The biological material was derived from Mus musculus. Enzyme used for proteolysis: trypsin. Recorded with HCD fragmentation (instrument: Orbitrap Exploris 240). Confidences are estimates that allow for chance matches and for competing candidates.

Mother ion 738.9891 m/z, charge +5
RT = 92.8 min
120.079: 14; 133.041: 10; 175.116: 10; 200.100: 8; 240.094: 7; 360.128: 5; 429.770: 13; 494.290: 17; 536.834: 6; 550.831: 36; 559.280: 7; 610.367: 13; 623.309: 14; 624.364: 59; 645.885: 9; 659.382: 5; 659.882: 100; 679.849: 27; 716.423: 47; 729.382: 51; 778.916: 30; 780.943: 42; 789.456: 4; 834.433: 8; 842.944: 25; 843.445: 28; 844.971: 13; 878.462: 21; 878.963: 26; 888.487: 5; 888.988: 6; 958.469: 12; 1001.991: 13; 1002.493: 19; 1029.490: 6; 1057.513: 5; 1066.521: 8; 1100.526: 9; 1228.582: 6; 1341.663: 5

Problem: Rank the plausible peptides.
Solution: [TMT6plex]-VGK[TMT6plex]DELFALEQSC[Carbamidomethyl]AQVVLQAANERNVSTR
Estimated confidence: 99%

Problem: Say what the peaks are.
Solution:
- 659.882: b8++
- 624.364: b7++
- 729.382: y13++
- 716.423: b9++
- 780.943: b10++
- 550.831: b6++
- 778.916: y14++
- 843.445: y15++ M+1
- 679.849: y12++
- 878.963: y16++ M+1
- 842.944: y15++
- 878.462: y16++
- 1002.493: y18++ M+1
- 494.290: b5++
- 120.079: imm F
- 623.309: y11++
- 844.971: b11++
- 1001.991: y18++
- 429.770: b4++
- 958.469: y17++
- 175.116: y1
- 133.041: imm C(cam)
- 1100.526: y10-NH3
- 200.100: int AQ
- 834.433: y15-NH3++
- 559.280: y10++
- 1029.490: y9-NH3
- 888.988: b12++ M+1
- 1228.582: y11-NH3
- 1341.663: y12-NH3
- 888.487: b12++
- 360.128: int C[Carbamidomethyl]AQ
- 1057.513: y19-NH3++

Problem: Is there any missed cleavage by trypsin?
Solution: 2 found, after K3 and R24.